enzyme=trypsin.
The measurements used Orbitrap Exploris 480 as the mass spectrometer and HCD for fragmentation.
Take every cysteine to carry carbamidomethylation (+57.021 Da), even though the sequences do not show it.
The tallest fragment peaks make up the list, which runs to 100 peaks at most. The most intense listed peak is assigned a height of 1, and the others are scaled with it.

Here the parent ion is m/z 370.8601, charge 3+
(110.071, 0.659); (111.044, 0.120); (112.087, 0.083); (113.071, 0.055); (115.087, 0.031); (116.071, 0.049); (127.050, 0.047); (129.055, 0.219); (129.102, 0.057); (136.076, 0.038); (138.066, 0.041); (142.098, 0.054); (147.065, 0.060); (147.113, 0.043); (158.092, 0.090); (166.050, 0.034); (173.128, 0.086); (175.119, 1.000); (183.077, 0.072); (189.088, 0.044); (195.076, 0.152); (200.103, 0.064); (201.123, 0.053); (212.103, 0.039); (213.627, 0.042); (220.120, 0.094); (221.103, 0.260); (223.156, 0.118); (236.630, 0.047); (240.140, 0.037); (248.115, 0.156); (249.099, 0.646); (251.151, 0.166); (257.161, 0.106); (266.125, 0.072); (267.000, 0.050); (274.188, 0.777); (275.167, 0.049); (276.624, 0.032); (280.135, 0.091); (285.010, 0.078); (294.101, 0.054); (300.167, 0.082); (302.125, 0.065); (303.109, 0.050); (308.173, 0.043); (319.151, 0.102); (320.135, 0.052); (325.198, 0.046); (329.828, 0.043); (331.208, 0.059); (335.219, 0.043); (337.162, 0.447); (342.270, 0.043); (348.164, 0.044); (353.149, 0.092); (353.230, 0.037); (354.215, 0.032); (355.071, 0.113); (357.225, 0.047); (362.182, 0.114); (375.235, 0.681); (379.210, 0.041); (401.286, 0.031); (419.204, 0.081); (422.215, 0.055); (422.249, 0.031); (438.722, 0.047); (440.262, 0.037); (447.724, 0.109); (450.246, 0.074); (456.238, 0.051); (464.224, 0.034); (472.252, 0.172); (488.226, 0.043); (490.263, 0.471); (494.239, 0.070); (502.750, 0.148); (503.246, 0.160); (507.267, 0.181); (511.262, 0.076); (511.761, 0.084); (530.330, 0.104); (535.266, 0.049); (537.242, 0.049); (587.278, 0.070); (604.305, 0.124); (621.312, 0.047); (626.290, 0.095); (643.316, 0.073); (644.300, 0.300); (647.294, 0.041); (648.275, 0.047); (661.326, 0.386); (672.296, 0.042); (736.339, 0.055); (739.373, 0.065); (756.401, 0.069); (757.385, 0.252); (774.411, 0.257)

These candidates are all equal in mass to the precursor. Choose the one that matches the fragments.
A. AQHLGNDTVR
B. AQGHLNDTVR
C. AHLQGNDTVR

Choice A, AQHLGNDTVR. A count of matched b and y ions gives 14 for A, 11 for B and 11 for C.

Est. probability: 99%
What each peak is: 110.071 (imm(H)), 112.087 (imm(R-NH3)), 158.092 (y1-NH3), 173.128 (int. TV-CO), 175.119 (y1), 183.077 (b2-NH3), 200.103 (b2), 201.123 (int. TV), 223.156 (int. HL-CO), 236.630 (y4-H2O++), 251.151 (int. HL), 257.161 (y2-NH3), 266.125 (int. QH), 274.188 (y2), 308.173 (int. HLG), 319.151 (b3-H2O), 320.135 (b3-NH3), 337.162 (b3), 357.225 (y3-H2O), 375.235 (y3), 379.210 (int. QHL), 422.215 (int. HLGN), 422.249 (a4), 447.724 (y8-NH3++), 450.246 (b4), 456.238 (y8++), 472.252 (y4-H2O), 490.263 (y4), 507.267 (b5), 511.262 (y9-H2O++), 511.761 (y9-H2O++ iso1), 587.278 (y5-NH3), 604.305 (y5), 621.312 (b6), 643.316 (y6-H2O), 644.300 (y6-NH3), 661.326 (y6), 736.339 (b7), 756.401 (y7-H2O), 757.385 (y7-NH3), 774.411 (y7)